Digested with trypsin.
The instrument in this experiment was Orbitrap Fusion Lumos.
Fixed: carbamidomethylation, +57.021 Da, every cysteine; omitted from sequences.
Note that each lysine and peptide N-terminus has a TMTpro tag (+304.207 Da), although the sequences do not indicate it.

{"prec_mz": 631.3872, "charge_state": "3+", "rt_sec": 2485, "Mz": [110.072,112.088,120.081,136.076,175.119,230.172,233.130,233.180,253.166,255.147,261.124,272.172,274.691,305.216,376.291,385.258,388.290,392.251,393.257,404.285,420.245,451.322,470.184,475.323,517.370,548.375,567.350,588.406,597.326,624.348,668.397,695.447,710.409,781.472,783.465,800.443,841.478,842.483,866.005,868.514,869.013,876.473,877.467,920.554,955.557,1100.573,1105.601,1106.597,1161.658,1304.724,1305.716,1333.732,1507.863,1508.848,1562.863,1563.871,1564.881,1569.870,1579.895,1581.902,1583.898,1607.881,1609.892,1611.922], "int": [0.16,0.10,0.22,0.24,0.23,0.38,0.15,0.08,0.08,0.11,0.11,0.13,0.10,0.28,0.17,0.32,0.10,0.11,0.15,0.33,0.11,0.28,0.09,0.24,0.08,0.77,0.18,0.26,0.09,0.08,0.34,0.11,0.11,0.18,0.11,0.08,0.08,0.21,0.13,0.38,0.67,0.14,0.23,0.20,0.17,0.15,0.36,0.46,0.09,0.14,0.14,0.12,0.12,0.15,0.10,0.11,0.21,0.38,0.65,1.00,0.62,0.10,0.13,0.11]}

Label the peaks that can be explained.
451.322: y1 +K
548.375: y2 +P
274.691: y2²⁺
695.447: y3 +F
955.557: y5 +PY
404.285: b1 +V
567.350: b2 +Y
668.397: b3 +T
841.478: y4-NH3
920.554: b5-NH3
376.291: a1
112.088: imm(R-NH3)
120.081: imm(F)
136.076: imm(Y)
305.216: whole tag

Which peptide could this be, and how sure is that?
{"VYTIRPYFPK": 0.90}

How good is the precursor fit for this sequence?
Error +9.5 ppm vs. calculated m/z 631.3812.